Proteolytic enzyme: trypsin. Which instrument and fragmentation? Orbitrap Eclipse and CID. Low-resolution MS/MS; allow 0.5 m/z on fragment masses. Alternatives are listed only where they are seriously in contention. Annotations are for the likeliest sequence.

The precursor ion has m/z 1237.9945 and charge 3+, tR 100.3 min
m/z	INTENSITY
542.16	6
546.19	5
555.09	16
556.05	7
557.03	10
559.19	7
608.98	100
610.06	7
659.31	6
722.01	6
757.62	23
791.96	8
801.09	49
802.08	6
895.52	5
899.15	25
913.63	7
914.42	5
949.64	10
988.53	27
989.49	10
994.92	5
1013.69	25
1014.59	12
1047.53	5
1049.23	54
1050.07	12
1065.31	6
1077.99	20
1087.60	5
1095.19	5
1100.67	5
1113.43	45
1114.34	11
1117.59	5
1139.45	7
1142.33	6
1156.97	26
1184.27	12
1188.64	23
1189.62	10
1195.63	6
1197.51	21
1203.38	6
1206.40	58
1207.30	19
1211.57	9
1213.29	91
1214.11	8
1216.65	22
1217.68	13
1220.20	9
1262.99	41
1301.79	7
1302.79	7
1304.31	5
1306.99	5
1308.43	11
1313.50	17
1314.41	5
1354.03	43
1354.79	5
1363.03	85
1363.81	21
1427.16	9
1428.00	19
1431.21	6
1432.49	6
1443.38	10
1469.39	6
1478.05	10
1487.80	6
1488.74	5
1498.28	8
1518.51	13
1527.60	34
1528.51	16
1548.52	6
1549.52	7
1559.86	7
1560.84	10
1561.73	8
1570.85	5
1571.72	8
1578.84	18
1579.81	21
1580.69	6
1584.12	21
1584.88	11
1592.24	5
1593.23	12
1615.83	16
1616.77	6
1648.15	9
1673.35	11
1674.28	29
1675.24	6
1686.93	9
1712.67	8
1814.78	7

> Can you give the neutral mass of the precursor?
(m/z − 1.00728) × 3 = 3710.962 Da.

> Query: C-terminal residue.
G, that is, glycine.

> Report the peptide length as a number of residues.
33 residues in total.

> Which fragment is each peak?
- 546.19: y5+
- 659.31: y6+
- 988.53: y9+
- 1087.60: y10+
- 1188.64: y11+
- 1301.79: y12+
- 1487.80: y14+
- 1615.83: y16+
- 1686.93: y17+
- 1814.78: y18+
- 1117.59: b7+
- 1216.65: b8+
- 608.98: b8++
- 722.01: b10++
- 757.62: b11++
- 801.09: b12++
- 1013.69: b16++
- 1049.23: b17++
- 1077.99: b18++
- 1113.43: b19++
- 1156.97: b20++
- 1206.40: b21++
- 1262.99: b22++
- 1313.50: b23++
- 1363.03: b24++
- 1427.16: b25++
- 1478.05: b26++
- 1527.60: b27++
- 1584.12: b28++
- 1648.15: b29++
- 1712.67: b30++
- 1100.67: b7-NH3+
- 1354.03: b24-H2O++
- 1518.51: b27-H2O++
- 989.49: y9+ M+1
- 1189.62: y11+ M+1
- 1217.68: b8+ M+1
- 1488.74: y14+ M+1
- 1616.77: y16+ M+1

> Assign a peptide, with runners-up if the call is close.
[TMTpro]-VVEREEAVPEASPVTQAGASVITVETVIQENVG
Reliability: almost certain

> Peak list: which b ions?
b7, b8, b10, b11, b12, b16, b17, b18, b19, b20, b21, b22, b23, b24, b25, b26, b27, b28, b29 and b30.